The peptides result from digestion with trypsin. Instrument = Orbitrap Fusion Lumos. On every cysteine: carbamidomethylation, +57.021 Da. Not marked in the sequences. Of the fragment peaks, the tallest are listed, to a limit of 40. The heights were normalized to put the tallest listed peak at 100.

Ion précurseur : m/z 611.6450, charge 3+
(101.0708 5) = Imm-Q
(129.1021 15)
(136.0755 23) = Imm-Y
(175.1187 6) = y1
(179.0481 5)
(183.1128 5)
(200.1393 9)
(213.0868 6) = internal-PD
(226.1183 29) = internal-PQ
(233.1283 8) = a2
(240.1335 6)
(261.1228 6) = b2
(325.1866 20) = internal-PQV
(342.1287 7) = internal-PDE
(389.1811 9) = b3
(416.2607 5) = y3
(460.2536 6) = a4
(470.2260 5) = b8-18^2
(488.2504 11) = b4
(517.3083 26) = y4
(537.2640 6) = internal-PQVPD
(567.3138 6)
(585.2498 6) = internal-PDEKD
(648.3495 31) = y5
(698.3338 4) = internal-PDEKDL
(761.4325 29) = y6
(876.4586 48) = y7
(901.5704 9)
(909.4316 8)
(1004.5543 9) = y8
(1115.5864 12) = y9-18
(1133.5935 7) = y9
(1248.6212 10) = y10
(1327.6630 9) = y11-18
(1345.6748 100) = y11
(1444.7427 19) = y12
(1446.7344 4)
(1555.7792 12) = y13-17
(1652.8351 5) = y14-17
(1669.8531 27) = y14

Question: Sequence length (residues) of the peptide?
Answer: It contains 15 residues.

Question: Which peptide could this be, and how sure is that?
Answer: YPQVPDEKDLMTQLR
ID confidence: 0.99

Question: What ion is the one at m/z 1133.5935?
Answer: The m/z 1133.5935 peak is y9, meaning the last 9 residues (EKDLMTQLR), charge 1+.